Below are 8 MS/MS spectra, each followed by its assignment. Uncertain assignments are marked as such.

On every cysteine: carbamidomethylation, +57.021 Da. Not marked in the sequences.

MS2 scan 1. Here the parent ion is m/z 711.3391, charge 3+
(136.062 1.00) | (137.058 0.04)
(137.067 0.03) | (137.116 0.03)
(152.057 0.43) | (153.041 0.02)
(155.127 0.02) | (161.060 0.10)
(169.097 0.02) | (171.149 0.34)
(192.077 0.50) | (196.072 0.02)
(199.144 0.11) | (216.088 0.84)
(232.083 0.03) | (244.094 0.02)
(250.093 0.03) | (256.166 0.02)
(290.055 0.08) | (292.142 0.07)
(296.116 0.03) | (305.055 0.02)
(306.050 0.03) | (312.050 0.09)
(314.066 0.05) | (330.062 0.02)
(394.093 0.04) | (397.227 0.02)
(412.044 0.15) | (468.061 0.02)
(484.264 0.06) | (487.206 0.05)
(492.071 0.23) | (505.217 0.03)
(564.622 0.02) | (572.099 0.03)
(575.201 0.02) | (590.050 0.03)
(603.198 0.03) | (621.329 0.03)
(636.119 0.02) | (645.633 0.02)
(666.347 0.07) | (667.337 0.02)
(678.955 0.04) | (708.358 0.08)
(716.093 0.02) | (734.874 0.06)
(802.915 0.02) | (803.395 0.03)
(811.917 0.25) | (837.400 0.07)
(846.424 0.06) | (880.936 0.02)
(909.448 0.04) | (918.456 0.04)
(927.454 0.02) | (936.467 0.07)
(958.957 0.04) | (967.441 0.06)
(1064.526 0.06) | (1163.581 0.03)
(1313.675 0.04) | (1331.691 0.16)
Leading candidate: VVGSS(+79.97)PGHPAVQVESHSGGQK(+8.01)
Confidence: fairly high
Labelled peaks:
- a(2)+, 171.149
- y(16)++, 811.917
- y(13)+, 1331.691
- b(2)+, 199.144
- y(7)+, 708.358
- y(8)+, 837.400
- y(9)+, 936.467
- PGH internal, 292.142
- y(13)++, 666.347
- y(17)-H3PO4++, 846.424
- y(14)++, 734.874
- y(19)++, 967.441
- y(5)+, 484.264
- y(10)+, 1064.526
- y(9)-H2O+, 918.456
- y(13)-H2O+, 1313.675
- y(1)-H2O+, 137.116
- y(6)+, 621.329
- y(16)-NH3++, 803.395
- y(11)+, 1163.581
- y(4)+, 397.227
- b(3)+, 256.166
- y(16)-H2O++, 802.915
- y(1)+, 155.127

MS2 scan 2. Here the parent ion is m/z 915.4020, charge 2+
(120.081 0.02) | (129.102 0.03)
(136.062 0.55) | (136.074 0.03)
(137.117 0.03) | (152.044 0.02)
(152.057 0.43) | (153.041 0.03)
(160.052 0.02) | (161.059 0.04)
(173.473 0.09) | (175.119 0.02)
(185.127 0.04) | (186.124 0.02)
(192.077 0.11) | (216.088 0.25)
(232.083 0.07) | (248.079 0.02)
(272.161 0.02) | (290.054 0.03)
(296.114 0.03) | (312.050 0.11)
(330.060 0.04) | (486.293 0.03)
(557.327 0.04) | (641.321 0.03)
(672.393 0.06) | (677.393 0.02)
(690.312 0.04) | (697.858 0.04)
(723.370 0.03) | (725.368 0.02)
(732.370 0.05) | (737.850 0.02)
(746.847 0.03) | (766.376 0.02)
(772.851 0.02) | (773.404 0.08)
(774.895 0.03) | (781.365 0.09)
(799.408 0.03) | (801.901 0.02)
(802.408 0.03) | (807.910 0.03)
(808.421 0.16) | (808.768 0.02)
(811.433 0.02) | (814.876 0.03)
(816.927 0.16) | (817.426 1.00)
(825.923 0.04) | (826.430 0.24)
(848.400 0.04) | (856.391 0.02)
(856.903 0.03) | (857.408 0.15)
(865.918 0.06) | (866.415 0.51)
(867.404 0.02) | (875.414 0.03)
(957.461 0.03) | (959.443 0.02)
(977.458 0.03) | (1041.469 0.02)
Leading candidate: LGS(+79.97)LSAR(+10.01)S(+79.97)DSEATISR(+10.01)
Confidence: fairly high
Labelled peaks:
- precursor-H3PO4++, 866.415
- y(14)-H3PO4++, 781.365
- y(7)+, 773.404
- y(1)+, 185.127
- y(13)-H3PO4++, 697.858
- y(12)++, 690.312
- y(5)+, 557.327
- y(13)++, 746.847
- y(12)-H3PO4++, 641.321
- y(9)-H3PO4+, 957.461
- y(4)+, 486.293
- y(2)+, 272.161
- b(7)-H3PO4+, 677.393
- b(9)-H3PO4+, 959.443
- y(13)-H2O++, 737.850

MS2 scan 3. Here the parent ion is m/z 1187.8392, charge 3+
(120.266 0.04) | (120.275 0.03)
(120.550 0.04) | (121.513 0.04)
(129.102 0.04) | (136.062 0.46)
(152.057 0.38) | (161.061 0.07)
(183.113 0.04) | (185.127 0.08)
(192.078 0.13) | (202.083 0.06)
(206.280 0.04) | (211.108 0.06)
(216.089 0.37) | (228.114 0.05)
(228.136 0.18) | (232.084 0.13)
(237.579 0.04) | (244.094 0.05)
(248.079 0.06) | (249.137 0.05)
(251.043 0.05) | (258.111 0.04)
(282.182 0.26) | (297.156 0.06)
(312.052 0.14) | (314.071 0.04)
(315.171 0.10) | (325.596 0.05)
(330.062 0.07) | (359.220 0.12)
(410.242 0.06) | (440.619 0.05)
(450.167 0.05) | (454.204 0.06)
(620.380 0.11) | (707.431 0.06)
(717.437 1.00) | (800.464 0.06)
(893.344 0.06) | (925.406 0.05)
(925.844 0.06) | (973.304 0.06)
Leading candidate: unidentified

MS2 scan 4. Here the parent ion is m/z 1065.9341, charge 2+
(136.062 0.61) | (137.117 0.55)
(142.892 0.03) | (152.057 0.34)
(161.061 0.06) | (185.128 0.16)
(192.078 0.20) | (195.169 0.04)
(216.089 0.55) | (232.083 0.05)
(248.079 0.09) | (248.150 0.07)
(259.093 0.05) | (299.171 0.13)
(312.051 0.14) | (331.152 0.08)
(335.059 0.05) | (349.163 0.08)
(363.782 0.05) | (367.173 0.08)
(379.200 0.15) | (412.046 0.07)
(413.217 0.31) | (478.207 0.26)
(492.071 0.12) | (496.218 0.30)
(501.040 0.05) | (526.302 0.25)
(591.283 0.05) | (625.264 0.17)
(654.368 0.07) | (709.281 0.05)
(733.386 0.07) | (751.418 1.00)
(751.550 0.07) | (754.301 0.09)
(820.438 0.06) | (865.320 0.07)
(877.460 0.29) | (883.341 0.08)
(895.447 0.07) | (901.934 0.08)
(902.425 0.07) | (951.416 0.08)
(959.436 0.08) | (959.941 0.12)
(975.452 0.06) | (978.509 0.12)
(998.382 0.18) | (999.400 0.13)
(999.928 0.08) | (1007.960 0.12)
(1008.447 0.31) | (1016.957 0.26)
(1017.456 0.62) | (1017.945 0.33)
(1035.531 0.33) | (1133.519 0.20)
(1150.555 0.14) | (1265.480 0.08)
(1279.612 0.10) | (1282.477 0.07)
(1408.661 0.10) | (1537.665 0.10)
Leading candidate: DDK(+8.01)EEEEDGTGS(+79.97)PQLNNR(+10.01)
Confidence: high
Labelled peaks:
- y(6)+, 751.418
- precursor-H3PO4++ isotope, 1017.456
- precursor-H3PO4++ 2nd isotope, 1017.945
- y(10)-H3PO4+, 1035.531
- y(3)+, 413.217
- y(17)++, 1008.447
- b(4)+, 496.218
- y(8)-H3PO4+, 877.460
- precursor-H3PO4++, 1016.957
- b(4)-H2O+, 478.207
- y(4)+, 526.302
- y(10)+, 1133.519
- b(8)+, 998.382
- b(5)+, 625.264
- y(1)+, 185.128
- y(11)-H3PO4+, 1150.555
- y(2)+, 299.171
- y(17)-H2O++, 999.400
- y(17)-H3PO4++ isotope, 959.941
- y(9)-H3PO4+, 978.509
- y(14)-H3PO4+, 1537.665
- y(13)-H3PO4+, 1408.661
- y(12)-H3PO4+, 1279.612
- b(6)+, 754.301
- b(3)+, 367.173
- y(17)-NH3++, 999.928
- y(17)-H3PO4++, 959.436
- b(7)+, 883.341
- y(16)-H3PO4++, 901.934
- b(3)-H2O+, 349.163
- b(7)-H2O+, 865.320
- y(5)+, 654.368
- b(12)-H3PO4+, 1282.477
- y(16)-H3PO4++ isotope, 902.425
- y(8)+, 975.452
- y(7)-H3PO4+, 820.438
- EE internal, 259.093

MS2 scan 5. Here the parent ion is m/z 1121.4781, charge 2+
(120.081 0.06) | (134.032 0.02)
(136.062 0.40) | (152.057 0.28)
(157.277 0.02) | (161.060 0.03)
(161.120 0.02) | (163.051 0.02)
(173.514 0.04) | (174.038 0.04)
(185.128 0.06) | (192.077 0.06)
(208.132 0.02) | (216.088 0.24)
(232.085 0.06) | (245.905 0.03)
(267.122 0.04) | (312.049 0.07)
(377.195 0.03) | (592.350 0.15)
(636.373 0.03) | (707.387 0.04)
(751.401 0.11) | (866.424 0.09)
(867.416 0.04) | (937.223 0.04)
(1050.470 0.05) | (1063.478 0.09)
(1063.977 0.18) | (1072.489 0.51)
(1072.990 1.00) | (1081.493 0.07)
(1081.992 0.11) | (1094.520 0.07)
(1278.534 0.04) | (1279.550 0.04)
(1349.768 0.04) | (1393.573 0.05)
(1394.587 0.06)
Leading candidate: unknown

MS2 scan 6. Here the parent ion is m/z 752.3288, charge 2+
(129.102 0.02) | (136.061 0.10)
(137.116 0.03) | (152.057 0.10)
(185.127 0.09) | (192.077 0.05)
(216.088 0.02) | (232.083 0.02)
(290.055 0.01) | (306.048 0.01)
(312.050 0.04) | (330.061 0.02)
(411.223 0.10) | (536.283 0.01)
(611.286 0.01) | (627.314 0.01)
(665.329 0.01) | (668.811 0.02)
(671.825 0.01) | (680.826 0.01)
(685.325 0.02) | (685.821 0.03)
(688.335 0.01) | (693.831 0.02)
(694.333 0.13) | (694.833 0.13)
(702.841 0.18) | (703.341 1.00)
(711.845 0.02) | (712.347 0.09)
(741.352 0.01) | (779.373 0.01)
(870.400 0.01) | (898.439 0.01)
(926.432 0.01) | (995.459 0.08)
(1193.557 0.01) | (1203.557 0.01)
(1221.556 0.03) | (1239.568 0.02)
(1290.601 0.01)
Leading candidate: PSANR(+10.01)ENFS(+79.97)PER(+10.01)
Confidence: high
Labelled peaks:
- precursor-H3PO4++, 703.341
- y(3)+, 411.223
- y(1)+, 185.127
- b(9)-H3PO4+, 995.459
- b(11)-H3PO4+, 1221.556
- y(5)-H3PO4+, 627.314
- y(6)-H3PO4+, 741.352
- y(7)-H3PO4+, 870.400
- b(6)+, 665.329
- b(5)+, 536.283
- a(8)+, 898.439
- b(11)-H3PO4++, 611.286
- b(7)+, 779.373
- b(8)+, 926.432

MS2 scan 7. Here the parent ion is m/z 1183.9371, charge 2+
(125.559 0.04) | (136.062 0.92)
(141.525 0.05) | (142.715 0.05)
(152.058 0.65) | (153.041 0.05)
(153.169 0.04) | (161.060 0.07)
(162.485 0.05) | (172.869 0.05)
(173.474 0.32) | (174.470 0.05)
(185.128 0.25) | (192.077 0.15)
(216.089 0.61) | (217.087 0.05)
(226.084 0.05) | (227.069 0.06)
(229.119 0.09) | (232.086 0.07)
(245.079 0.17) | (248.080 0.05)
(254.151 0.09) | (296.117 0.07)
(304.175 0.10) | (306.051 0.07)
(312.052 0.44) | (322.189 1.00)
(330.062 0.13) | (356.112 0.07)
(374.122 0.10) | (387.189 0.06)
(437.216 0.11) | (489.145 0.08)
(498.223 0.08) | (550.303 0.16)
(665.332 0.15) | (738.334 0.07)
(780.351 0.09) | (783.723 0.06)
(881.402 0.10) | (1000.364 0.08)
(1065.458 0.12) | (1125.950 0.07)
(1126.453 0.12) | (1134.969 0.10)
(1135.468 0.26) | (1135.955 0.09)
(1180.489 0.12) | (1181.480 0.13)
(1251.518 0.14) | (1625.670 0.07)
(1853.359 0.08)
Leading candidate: GTLDEEDEEADS(+79.97)DTDDIDHR(+10.01)
Confidence: high
Labelled peaks:
- y(2)+, 322.189
- precursor-H3PO4++ isotope, 1135.468
- y(1)+, 185.128
- y(4)+, 550.303
- y(5)+, 665.332
- y(11)-H3PO4+, 1251.518
- y(10)-H3PO4+ isotope, 1181.480
- y(10)-H3PO4+, 1180.489
- y(9)-H3PO4+, 1065.458
- y(3)+, 437.216
- y(7)+, 881.402
- precursor-H3PO4++, 1134.969
- DEE internal, 374.122
- y(2)-H2O+, 304.175
- y(6)+, 780.351
- b(3)-H2O+, 254.151
- precursor-H3PO4++ 2nd isotope, 1135.955
- DEED internal, 489.145
- b(5)-H2O+, 498.223
- DEE-H2O internal, 356.112
- b(4)+, 387.189

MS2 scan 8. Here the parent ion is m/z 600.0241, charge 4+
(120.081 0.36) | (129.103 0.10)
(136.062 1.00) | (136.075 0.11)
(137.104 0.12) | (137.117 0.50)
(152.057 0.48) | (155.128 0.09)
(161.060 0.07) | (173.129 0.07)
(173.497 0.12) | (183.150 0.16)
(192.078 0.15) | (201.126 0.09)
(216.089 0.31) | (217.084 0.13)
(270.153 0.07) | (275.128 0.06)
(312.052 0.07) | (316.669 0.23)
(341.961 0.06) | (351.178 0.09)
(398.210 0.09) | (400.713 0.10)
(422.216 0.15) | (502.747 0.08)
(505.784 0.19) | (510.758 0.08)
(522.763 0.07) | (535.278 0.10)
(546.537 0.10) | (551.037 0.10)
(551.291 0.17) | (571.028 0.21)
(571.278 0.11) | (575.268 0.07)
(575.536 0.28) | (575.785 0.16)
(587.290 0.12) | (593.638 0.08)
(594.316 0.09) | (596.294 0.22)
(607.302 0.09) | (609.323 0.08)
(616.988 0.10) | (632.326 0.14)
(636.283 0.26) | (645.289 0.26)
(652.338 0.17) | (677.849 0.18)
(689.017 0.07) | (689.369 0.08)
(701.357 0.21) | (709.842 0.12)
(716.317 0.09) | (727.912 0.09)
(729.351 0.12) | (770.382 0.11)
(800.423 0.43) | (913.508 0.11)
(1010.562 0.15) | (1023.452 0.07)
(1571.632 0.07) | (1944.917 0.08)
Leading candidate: K(+8.01)SES(+79.97)PFR(+10.01)ETEPLVS(+79.97)PHQDK(+8.01)
Confidence: medium
Competing matches: K(+8.01)S(+79.97)ESPFR(+10.01)ETEPLVS(+79.97)PHQDK(+8.01) - very low
The doubt is over which residue is modified.
Labelled peaks (best match):
- y(1)-H2O+, 137.117
- y(7)-H3PO4+, 800.423
- immonium F, 120.081
- precursor-H3PO4++++, 575.536
- b(10)-H2O++, 636.283
- b(10)++, 645.289
- y(5)++, 316.669
- b(10)-H3PO4++, 596.294
- y(6)-H3PO4+, 701.357
- y(9)-H3PO4++, 505.784
- precursor-H3PO4++++ isotope, 575.785
- y(9)-H3PO4+, 1010.562
- b(4)-H3PO4+, 422.216
- y(5)+, 632.326
- PFR(+10.01)ETE internal, 770.382
- y(8)-H3PO4+, 913.508
- y(7)-H3PO4++, 400.713
- y(4)+, 535.278
- y(1)+, 155.128
- y(3)+, 398.210
- y(6)-H3PO4++, 351.178
- y(2)+, 270.153

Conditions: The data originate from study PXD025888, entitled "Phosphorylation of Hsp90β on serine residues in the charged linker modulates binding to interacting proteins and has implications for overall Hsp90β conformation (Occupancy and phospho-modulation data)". In terms of species, the sample is from Homo sapiens. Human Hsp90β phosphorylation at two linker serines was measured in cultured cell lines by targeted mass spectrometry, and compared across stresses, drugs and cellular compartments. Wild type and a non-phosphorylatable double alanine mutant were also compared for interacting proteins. Measured on Orbitrap Fusion.